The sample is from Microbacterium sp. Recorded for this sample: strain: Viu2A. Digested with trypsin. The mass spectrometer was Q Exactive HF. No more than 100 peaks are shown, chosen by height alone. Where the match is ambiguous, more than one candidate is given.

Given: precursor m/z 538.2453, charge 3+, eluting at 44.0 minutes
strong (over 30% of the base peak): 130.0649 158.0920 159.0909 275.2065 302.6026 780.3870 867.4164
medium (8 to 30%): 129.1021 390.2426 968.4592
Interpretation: NADGTWTSGADFDKK (fairly high, 90%)
Mass error: -1.5 ppm
Bonds covered: 4 of 14
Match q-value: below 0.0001
Precursor neutral mass: 1611.714 Da
Annotation: y1-18 129.1021; a2 158.0920; Imm-W 159.0909; y2 275.2065; y7 780.3870; y8 867.4164; y9 968.4592